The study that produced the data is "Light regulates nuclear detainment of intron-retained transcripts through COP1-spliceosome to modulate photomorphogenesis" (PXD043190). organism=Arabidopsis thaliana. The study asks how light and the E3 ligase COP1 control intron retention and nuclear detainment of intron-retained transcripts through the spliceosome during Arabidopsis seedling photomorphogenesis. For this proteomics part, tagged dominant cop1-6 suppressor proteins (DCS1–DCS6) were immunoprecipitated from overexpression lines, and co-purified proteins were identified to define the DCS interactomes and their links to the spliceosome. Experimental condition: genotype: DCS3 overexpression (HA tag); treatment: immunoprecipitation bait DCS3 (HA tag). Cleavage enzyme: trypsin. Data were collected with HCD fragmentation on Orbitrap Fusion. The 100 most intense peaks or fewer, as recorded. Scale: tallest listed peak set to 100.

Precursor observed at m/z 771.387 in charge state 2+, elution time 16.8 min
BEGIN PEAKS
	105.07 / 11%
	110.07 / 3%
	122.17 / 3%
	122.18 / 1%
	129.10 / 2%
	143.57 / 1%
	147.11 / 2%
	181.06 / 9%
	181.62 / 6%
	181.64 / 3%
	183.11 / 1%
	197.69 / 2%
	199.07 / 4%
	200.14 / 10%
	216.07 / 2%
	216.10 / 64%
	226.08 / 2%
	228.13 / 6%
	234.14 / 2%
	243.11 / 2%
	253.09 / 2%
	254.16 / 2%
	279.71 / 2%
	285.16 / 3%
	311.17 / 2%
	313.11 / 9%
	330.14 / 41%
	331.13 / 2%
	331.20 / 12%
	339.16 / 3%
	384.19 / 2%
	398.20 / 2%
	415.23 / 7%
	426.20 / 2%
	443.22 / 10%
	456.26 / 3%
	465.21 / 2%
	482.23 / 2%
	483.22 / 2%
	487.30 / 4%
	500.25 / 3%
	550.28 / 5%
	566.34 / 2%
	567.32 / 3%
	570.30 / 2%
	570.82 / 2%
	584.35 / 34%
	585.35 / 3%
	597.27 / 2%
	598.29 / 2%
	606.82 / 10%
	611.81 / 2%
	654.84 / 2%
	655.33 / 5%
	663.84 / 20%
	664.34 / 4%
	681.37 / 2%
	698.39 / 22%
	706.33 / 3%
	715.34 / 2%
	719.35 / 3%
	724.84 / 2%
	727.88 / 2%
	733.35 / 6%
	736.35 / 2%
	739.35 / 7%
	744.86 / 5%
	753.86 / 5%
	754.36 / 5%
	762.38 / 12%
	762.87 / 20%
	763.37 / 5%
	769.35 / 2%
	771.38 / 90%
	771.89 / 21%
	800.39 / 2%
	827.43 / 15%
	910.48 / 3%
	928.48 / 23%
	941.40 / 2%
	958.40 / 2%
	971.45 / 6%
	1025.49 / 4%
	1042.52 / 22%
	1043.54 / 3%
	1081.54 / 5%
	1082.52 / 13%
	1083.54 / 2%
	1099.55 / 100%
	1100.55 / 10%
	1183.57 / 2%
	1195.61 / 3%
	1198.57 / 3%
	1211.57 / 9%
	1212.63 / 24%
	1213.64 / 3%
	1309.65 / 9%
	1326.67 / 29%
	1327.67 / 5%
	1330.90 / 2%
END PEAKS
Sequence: SQNLGNTENPRPSK (99%)
Modified residues: none
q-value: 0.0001
Observed mass: 1540.759 Da
Peptide ends: one end was not made by the enzyme
Peak assignments:
y10	1099.55
precursor^2+	771.38
b2	216.10
b3	330.14
y5	584.35
y12	1326.67
y11	1212.63
y8	928.48
y9	1042.52
y6	698.39
precursor^2+ isotope	771.89
y12^2+	663.84
precursor-NH3^2+	762.87
y7	827.43
y10-NH3	1082.52
y3	331.20
precursor-H2O^2+	762.38
y10 isotope	1100.55
int(NL-CO)	200.14
y11^2+	606.82
b4	443.22
b3-NH3	313.11
b11	1211.57
y12-NH3	1309.65
a4	415.23
int(NL)	228.13
y10-H2O	1081.54
y12 isotope	1327.67
y12-NH3^2+	655.33
y10^2+	550.28
precursor-NH3^2+ isotope	763.37
b2-NH3	199.07
y9-NH3	1025.49
y12^2+ isotope	664.34
y4	487.30
y11-NH3	1195.61
y13-NH3^2+	719.35
y5 isotope	585.35
b5	500.25
y5-NH3	567.32
int(NLG)	285.16
y8-H2O	910.48
y1	147.11
y12-H2O^2+	654.84
b5-NH3	483.22
y2	234.14
y6-NH3	681.37
b6-NH3	597.27
b5-H2O	482.23
int(PR)	254.16
y13^2+	727.88
b7	715.34
y1-H2O	129.10
int(QN)	243.11
b4-NH3	426.20
y5-H2O	566.34
b9-NH3	941.40